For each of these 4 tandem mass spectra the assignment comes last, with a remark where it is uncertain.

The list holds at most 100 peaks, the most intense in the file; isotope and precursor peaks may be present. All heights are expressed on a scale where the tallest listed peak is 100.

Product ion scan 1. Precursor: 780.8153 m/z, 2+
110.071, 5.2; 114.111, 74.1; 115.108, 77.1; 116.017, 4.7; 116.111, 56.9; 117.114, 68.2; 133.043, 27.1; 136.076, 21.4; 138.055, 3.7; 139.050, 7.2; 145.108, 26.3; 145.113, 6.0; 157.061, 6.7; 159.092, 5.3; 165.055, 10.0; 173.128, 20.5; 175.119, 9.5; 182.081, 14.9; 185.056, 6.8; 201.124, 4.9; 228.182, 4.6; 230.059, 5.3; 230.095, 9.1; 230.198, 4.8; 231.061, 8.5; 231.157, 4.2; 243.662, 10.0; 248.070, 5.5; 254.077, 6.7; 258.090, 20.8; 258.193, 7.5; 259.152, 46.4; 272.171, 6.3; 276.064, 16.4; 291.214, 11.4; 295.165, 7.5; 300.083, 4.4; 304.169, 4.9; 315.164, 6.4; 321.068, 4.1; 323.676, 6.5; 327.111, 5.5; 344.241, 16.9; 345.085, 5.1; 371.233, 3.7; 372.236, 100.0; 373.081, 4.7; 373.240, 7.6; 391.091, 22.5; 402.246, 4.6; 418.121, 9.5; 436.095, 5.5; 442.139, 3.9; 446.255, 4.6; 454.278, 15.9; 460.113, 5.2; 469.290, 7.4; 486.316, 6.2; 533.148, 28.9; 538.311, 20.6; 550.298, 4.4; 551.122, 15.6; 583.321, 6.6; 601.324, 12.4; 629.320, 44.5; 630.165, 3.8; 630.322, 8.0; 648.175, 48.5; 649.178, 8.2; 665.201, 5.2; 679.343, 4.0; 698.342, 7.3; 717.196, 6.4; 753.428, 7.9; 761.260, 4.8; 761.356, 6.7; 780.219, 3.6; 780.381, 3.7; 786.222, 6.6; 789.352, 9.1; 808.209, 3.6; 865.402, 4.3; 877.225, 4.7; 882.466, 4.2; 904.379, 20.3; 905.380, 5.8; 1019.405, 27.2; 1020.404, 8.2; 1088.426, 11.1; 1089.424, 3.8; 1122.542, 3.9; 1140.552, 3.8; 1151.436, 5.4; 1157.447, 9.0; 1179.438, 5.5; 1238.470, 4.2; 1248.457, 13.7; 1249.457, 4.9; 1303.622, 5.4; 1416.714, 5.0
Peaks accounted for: 114.111 is reporter ion, 115.108 is reporter ion, 116.111 is reporter ion, 117.114 is reporter ion, 133.043 is Imm-C(cam), 136.076 is Imm-Y, 145.108 is tag ion, 182.081 is y1, 231.157 is a1, 259.152 is b1, 295.165 is y2, 344.241 is a2, 372.236 is b2, 373.240 is b2 isotope, 391.091 is internal C[Carbamidomethyl]DD, 418.121 is internal PC[Carbamidomethyl]C[Carbamidomethyl], 436.095 is internal C[Carbamidomethyl]C[Carbamidomethyl]D, 469.290 is b3, 533.148 is internal PC[Carbamidomethyl]C[Carbamidomethyl]D, 551.122 is internal C[Carbamidomethyl]C[Carbamidomethyl]DD, 601.324 is a4, 629.320 is b4, 630.322 is b4 isotope, 648.175 is internal PC[Carbamidomethyl]C[Carbamidomethyl]DD, 649.178 is internal PC[Carbamidomethyl]C[Carbamidomethyl]DD isotope, 761.356 is a5, 789.352 is b5, 808.209 is internal PC[Carbamidomethyl]C[Carbamidomethyl]DDC[Carbamidomethyl], 904.379 is b6, 905.380 is b6 isotope, 1019.405 is b7, 1020.404 is b7 isotope, 1151.436 is a8, 1179.438 is b8, 1248.457 is b9-H2O, 1249.457 is b9-H2O isotope
ID: [iTRAQ4plex]-NLPC[Carbamidomethyl]C[Carbamidomethyl]DDC[Carbamidomethyl]SIY (secure)
Chemical formula: C60[13C]3H97N16[15N]O23S3
Stretches of unproven order: none

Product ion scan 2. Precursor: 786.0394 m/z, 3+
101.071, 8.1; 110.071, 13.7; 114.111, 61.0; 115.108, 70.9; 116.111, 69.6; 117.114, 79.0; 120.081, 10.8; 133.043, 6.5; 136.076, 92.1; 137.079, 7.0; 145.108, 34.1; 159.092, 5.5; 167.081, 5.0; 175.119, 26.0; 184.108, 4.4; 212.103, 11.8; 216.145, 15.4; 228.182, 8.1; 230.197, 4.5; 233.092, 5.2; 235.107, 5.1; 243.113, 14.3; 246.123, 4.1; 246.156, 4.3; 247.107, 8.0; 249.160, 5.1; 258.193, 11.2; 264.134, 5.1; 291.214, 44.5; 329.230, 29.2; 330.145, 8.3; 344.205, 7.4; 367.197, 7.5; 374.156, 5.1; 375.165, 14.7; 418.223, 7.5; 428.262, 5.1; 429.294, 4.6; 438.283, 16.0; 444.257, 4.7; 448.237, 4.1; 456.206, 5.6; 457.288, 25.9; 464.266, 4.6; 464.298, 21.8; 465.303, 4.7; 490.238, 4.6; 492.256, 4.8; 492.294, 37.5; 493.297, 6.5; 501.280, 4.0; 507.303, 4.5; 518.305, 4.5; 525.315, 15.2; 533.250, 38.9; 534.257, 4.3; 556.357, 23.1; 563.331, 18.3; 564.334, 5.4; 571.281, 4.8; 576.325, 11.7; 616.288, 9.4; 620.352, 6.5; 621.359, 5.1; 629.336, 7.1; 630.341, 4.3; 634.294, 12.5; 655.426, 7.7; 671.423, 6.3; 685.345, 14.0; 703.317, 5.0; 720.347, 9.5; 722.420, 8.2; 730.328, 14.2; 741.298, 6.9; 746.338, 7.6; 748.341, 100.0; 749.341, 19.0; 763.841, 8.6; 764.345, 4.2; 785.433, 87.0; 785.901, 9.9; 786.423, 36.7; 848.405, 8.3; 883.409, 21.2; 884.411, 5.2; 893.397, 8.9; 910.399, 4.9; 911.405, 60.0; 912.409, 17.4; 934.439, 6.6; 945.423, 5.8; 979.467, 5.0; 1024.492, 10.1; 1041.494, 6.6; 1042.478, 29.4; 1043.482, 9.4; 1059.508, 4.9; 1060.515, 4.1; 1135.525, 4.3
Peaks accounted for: no assignments
ID: unidentified

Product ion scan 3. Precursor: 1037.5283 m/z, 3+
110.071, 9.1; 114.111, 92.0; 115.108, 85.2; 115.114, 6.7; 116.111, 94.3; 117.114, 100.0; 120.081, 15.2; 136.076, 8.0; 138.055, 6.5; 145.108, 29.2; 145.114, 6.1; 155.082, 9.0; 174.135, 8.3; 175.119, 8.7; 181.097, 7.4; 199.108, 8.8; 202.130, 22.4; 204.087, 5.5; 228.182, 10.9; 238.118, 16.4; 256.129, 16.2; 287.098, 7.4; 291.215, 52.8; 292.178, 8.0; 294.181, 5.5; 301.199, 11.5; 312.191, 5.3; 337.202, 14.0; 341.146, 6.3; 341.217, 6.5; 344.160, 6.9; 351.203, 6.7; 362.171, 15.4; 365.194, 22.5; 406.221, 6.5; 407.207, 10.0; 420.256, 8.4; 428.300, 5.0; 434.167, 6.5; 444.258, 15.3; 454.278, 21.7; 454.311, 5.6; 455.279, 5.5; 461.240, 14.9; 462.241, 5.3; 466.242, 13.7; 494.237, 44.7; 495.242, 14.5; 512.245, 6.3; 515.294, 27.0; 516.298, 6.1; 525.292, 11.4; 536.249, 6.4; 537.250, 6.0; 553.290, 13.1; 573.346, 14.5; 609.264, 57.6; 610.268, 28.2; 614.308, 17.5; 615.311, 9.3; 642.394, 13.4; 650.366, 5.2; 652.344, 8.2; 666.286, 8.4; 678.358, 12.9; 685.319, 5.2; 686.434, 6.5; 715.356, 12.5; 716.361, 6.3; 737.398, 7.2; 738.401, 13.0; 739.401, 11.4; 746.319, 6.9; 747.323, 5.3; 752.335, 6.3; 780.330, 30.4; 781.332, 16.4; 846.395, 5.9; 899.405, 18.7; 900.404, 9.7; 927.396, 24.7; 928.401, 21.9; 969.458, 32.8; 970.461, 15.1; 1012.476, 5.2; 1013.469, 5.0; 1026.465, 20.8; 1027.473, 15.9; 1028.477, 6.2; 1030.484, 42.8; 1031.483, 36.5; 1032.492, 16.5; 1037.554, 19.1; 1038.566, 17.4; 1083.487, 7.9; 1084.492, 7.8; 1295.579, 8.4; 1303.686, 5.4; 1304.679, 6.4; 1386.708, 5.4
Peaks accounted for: 114.111 is reporter ion, 115.108 is reporter ion, 115.114 is reporter ion, 116.111 is reporter ion, 117.114 is reporter ion, 120.081 is Imm-F, 136.076 is Imm-Y, 145.108 is tag ion, 155.082 is internal GP, 174.135 is a1, 181.097 is internal PT-H2O, 199.108 is internal PT, 202.130 is b1, 238.118 is internal GPT-H2O, 256.129 is internal GPT, 287.098 is internal N[Deamidated]GN, 291.215 is y1, 294.181 is internal PTI-H2O, 312.191 is internal PTI, 337.202 is a2, 365.194 is b2, 434.167 is internal N[Deamidated]GNF, 454.278 is y2, 455.279 is y2 isotope, 466.242 is a3, 494.237 is b3, 495.242 is b3 isotope, 573.346 is internal SNVK[iTRAQ4plex], 609.264 is b4, 610.268 is b4 isotope, 614.308 is y3, 615.311 is y3 isotope, 666.286 is b5, 715.356 is y4, 716.361 is y4 isotope, 752.335 is a6, 780.330 is b6, 781.332 is b6 isotope, 846.395 is y5, 899.405 is a7, 900.404 is a7 isotope, 927.396 is b7, 928.401 is b7 isotope, 1012.476 is y7-H2O, 1026.465 is b8, 1027.473 is b8 isotope, 1028.477 is b8 2nd isotope, 1030.484 is y7, 1031.483 is y7 isotope, 1032.492 is y7 2nd isotope, 1083.487 is b9, 1084.492 is b9 isotope
ID: [iTRAQ4plex]-GYEN[Deamidated]GNFVGPTIISNVK[iTRAQ4plex]PSMTC[Carbamidomethyl]YK[iTRAQ4plex] at M+1 (probable)
Chemical formula: C130[13C]9H217N32[15N]3O41S2
Stretches of unproven order: P10-K17, P18-S19

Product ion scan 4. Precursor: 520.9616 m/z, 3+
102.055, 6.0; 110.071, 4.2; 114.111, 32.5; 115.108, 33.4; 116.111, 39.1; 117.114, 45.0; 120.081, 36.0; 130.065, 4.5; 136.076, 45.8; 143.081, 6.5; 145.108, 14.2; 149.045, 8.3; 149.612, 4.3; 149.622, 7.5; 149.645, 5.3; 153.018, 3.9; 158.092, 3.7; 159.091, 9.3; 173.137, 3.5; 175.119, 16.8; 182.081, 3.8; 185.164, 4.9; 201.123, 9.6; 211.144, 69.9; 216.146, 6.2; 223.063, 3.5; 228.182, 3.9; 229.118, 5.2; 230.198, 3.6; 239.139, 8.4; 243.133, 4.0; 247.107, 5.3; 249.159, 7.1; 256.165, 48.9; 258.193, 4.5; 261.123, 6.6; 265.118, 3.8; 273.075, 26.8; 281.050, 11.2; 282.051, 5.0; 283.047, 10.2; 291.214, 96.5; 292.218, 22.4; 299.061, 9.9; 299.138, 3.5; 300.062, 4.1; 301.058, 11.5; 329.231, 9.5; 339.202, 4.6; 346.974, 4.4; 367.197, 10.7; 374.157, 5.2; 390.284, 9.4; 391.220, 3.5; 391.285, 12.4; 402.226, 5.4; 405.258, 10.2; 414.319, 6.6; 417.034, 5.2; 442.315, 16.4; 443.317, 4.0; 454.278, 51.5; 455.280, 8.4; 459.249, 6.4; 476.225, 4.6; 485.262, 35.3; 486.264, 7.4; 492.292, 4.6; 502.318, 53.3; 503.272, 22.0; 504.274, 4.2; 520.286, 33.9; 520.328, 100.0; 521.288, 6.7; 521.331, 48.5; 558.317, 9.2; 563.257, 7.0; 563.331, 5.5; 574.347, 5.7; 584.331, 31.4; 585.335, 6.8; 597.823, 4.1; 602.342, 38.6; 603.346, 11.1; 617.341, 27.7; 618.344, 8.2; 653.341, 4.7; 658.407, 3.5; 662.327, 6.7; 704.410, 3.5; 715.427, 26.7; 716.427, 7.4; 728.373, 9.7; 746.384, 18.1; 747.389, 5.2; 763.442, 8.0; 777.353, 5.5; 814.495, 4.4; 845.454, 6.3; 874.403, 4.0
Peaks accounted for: 102.055 is Imm-E, 114.111 is reporter ion, 115.108 is reporter ion, 116.111 is reporter ion, 117.114 is reporter ion, 136.076 is Imm-Y, 145.108 is tag ion, 159.091 is Imm-W, 216.146 is b1, 291.214 is y1, 292.218 is y1 isotope, 402.226 is b2, 454.278 is y2, 455.280 is y2 isotope, 485.262 is b3-H2O, 486.264 is b3-H2O isotope, 503.272 is b3, 504.274 is b3 isotope, 574.347 is a4, 584.331 is b4-H2O, 585.335 is b4-H2O isotope, 602.342 is b4, 603.346 is b4 isotope, 617.341 is y3, 618.344 is y3 isotope, 715.427 is b5, 716.427 is b5 isotope, 728.373 is y4-H2O, 746.384 is y4, 747.389 is y4 isotope, 814.495 is b6, 845.454 is y5
ID: [iTRAQ4plex]-AWTVLVEYYK[iTRAQ4plex] at M+1 (secure)
Chemical formula: C71[13C]6H114N14[15N]2O18
Stretches of unproven order: none

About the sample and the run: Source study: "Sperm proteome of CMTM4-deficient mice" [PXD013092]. organism=Mus musculus. Recorded for this sample: material: sperm; itraq mix: Cmtm4 knockout and wild type. Cleavage enzyme: trypsin. Instrument: Q Exactive.